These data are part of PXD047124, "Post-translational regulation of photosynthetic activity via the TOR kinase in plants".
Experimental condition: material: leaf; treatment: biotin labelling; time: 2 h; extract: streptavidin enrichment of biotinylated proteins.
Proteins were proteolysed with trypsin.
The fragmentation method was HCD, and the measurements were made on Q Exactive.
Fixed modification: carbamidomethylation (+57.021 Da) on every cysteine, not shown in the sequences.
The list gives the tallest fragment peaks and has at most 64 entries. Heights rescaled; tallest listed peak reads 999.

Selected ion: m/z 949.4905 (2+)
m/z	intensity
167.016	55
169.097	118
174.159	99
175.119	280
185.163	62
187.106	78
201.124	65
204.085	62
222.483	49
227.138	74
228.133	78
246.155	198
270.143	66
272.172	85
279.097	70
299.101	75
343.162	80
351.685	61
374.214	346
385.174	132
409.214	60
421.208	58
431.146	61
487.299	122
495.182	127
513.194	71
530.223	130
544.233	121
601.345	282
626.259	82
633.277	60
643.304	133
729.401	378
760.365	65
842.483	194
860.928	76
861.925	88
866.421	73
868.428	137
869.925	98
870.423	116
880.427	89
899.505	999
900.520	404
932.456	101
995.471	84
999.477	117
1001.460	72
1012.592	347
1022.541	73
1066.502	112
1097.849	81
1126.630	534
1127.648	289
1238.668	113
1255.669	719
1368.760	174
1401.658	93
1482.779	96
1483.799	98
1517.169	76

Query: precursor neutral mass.
The expression (m/z − 1.00728) × 2 evaluates to 1896.966 Da.

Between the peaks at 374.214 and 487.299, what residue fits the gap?
The residue matching the gap of 113.085 is leucine or isoleucine (L/I), residue mass 113.084.

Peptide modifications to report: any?
No modifications to list.

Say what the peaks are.
175.119 y1, 187.106 a2, 228.133 internal-NI, 246.155 y2, 374.214 y3, 487.299 y4, 513.194 b6-NH3, 530.223 b6, 601.345 y5, 643.304 b7, 729.401 y6, 842.483 y7, 899.505 y8, 999.477 b10, 1012.592 y9, 1126.630 y10, 1255.669 y11, 1368.760 y12

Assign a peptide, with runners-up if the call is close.
  VDGGSNIENLGLQNIQAR 99%

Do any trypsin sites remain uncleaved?
Zero missed sites.